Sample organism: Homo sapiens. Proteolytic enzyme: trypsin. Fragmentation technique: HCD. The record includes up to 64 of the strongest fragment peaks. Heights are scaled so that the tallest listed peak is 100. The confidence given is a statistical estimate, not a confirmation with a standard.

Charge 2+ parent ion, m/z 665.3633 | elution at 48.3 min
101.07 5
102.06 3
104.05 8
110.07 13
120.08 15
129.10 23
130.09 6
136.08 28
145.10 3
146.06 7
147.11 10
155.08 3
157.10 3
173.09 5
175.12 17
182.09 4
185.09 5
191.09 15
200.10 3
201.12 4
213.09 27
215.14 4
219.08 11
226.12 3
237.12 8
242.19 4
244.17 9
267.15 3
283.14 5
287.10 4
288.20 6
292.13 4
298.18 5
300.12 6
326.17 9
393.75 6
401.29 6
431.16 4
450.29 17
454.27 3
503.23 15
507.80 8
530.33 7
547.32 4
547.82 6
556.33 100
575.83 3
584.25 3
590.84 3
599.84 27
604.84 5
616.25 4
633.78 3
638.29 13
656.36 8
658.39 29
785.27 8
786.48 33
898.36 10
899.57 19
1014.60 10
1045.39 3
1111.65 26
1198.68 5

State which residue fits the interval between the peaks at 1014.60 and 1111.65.
Difference 97.05, in line with proline (P) (residue mass 97.05).

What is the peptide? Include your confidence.
MSPDIKQELLR
Reliability: firm, 99%
Alternatives: none

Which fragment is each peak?
- y1, 175.12
- y2, 288.20
- y3, 401.29
- y4, 530.33
- y5, 658.39
- y6, 786.48
- y6^2+, 393.75
- y7, 899.57
- y7^2+, 450.29
- y8, 1014.60
- y8^2+, 507.80
- y9, 1111.65
- y9^2+, 556.33
- y10, 1198.68
- y10^2+, 599.84
- b2, 219.08
- b4, 431.16
- y9-H2O^2+, 547.32
- y9-NH3^2+, 547.82
- y10-H2O^2+, 590.84
- a2, 191.09
- parent-H2O^2+, 656.36
- internal SP-CO, 157.10
- internal SP, 185.09
- internal PD, 213.09
- internal IK, 242.19
- internal SPD, 300.12
- internal PDI, 326.17
- internal PDIK, 454.27
- imm. Q, 101.07
- imm. E, 102.06
- imm. M, 104.05